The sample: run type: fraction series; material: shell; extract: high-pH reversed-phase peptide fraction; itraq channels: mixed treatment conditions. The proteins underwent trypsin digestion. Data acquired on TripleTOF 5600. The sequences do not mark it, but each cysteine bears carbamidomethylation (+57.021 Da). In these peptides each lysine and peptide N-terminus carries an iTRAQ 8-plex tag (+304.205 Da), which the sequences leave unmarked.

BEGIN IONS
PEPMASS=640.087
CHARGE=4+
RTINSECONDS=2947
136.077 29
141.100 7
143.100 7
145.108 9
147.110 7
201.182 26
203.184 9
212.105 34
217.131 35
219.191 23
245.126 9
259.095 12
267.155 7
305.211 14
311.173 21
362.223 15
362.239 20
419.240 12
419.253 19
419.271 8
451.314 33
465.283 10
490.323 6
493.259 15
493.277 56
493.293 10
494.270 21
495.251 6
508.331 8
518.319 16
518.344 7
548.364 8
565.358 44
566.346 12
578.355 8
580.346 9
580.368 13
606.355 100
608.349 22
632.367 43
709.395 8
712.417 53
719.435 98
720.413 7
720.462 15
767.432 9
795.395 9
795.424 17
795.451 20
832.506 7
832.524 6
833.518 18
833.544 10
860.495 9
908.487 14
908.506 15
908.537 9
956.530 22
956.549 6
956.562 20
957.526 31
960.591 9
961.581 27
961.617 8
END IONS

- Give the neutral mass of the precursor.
  Mass (neutral) 2556.319 Da, computed as (m/z − 1.00728) × 4.

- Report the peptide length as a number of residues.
  17 residues.

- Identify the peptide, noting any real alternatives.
  NVNYLPNVLSVMEAEEK
Posterior probability: 99%

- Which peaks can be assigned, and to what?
  b3 at 632.367; y1 at 451.314; imm Y at 136.077; b1 at 419.253; b4 at 795.424; b2 at 518.319; b5 at 908.506; intact tag at 305.211; a4 at 767.432; y3 at 709.395; a2 at 490.323
Likely co-fragmented peptide: GMILIQPFFGGK, charge 3, m/z 639.37; its peaks: y3 at 565.358; b3 at 606.355; b4 at 719.435; b5 at 832.524; y6 at 956.549